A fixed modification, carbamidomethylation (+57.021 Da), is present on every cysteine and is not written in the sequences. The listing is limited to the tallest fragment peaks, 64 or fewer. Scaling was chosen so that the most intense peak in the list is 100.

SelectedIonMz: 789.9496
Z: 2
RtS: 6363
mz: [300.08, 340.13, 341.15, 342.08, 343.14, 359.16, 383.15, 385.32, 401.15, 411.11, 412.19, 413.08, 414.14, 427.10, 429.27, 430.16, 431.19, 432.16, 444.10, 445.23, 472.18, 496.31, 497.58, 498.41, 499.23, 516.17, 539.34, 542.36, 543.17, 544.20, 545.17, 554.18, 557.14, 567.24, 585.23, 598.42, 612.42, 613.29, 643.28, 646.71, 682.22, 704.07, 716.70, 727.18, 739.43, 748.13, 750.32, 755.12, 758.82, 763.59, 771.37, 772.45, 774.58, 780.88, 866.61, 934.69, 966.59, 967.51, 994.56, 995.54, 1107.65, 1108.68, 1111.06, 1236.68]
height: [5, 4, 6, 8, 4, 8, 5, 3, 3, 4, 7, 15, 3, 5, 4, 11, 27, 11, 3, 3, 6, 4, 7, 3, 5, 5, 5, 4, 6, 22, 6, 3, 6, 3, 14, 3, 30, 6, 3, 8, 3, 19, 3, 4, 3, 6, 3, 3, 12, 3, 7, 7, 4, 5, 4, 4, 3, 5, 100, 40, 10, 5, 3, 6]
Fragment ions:
ion	m/z
y4	499.23
y5 +L	612.42
y9	994.56
y10 +L	1107.65
y13 2+ +DAL	704.07
b4	359.16
b5 +L	472.18
b6 +L	585.23
b7 +P	682.22
b10 +IGD	967.51
b12 +LR	1236.68
b4-H2O	341.15
b6-H2O	567.24
a5	444.10
y5 isotope	613.29
y9 isotope	995.54
y10 isotope	1108.68
Matches:
1. GDDALLPIGDLRPVK, 99%
PTMs: none | Chemical formula: C70H119N19O22 | Mass error: +4.4 ppm | Matched intensity: 49% | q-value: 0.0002 | Protein: Intercellular adhesion molecule 1 (ICAM1, P33729) | Residues: 430-444

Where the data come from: Sample organism: Canis lupus familiaris. Experimental condition: strain: MDCK; material: extracellular vesicles from conditioned medium; medium: MEM with 5% exosome-depleted FBS; extract: ultracentrifugation pellet, tryptic digest. Proteins were subjected to digestion with trypsin. Measurements were performed with LTQ Orbitrap Elite as the instrument. Fragment tolerance: 0.5 m/z.